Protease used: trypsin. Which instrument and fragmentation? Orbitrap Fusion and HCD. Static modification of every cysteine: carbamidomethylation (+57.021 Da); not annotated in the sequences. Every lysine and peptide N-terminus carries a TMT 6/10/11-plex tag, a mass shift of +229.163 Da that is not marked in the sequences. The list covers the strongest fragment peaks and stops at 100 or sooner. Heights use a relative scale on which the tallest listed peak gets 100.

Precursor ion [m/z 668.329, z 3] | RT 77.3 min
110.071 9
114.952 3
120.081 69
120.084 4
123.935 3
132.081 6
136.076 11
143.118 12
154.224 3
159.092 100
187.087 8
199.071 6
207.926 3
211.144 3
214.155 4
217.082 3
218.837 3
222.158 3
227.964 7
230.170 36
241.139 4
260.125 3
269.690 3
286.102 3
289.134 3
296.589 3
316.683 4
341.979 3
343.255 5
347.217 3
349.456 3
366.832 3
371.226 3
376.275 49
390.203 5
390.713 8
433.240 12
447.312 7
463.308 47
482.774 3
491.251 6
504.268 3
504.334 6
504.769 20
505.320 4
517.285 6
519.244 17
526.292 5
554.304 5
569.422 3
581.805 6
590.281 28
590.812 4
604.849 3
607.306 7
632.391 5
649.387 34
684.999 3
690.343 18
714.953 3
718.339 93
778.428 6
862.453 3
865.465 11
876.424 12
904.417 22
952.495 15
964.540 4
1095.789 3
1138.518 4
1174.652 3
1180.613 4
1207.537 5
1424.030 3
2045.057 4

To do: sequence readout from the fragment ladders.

The precursor at m/z 668.329, charge 3+, has a neutral mass of 2001.965 Da.

With water plus a proton (19.018) as the starting point, the y ladder from the C-terminus reads:
y1 376.275: +357.257 = K(+229.16)
y2 463.308: +87.033 = S
y3 649.387: +186.079 = W
y4 778.428: +129.041 = E
y5 865.465: +87.037 = S
y6 952.495: +87.030 = S
Beyond the last y ion, up to the whole peptide (MH+): 1050.48 = an unread stretch

b ladder, starting at 1.007 for a proton, read from the N-terminus:
b1 390.203: +389.196 = C(+57.02) with the terminal +229.16
b2 519.244: +129.041 = E
b3 590.281: +71.037 = A
b4 718.339: +128.058 = Q
b5 904.417: +186.078 = W
b7 1138.518: +234.101 = possibly A + Y, or F + S, or H + P (order not shown)

Given the precursor mass, the b ion at 904.417 and the y ion at 952.495 break bonds that are 147.07 apart: F

With a calculated mass of 2001.966 Da, CEAQWFSSEWSK is the matched peptide.

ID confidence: almost certain
Ion assignments: 159.09 [W immonium], 718.34 [b4], 120.08 [F immonium], 376.28 [y1], 463.31 [y2], 230.17 [tag ion], 649.39 [y3], 590.28 [b3], 904.42 [b5], 690.34 [a4], 519.24 [b2], 952.50 [y6], 876.42 [a5], 865.47 [y5], 491.25 [a2], 778.43 [y4], 199.07 [internal SE-H2O], 1207.54 [b8-H2O], 390.20 [b1], 316.68 [y3-NH3++], 1138.52 [b7], 217.08 [internal SE]